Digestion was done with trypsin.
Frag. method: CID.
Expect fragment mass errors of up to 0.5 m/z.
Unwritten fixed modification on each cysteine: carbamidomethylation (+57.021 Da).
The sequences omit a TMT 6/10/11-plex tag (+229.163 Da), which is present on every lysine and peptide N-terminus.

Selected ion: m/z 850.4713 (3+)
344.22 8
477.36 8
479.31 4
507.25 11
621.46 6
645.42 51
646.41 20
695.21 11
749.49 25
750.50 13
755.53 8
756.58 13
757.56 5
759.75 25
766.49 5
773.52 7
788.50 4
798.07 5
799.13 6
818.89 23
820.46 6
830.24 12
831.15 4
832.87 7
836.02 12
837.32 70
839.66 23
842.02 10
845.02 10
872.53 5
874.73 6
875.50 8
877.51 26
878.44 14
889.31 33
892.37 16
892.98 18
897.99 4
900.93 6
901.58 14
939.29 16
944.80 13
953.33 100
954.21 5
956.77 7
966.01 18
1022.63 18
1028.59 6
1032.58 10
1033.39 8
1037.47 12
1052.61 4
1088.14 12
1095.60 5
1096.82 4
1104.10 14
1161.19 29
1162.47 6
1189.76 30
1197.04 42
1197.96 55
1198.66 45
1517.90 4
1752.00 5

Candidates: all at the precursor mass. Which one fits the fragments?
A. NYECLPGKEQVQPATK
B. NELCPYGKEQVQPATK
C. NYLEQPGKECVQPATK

C, NYLEQPGKECVQPATK. The b and y ion matches total 12 for A, 10 for B and 22 for C.

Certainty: secure, 99%
Fragment assignments: 477.36 (y2); 645.42 (y4); 773.52 (y5); 872.53 (y6); 1032.58 (y7); 788.50 (y10++); 837.32 (y11++); 900.93 (y12++); 966.01 (y13++); 1104.10 (y15++); 344.22 (b1); 507.25 (b2); 749.49 (b4); 877.51 (b5); 695.21 (b8++); 1517.90 (b9); 839.66 (b10++); 889.31 (b11++); 953.33 (b12++); 1037.47 (b14++); 755.53 (y5-H2O); 756.58 (y5-NH3); 479.31 (a2); 759.75 (b9++ or y9++); 892.37 (y12-H2O++ or y12-NH3++); 646.41 (y4 isotope); 750.50 (b4 isotope); 757.56 (y5-NH3 isotope); 878.44 (b5 isotope); 1033.39 (y7 isotope)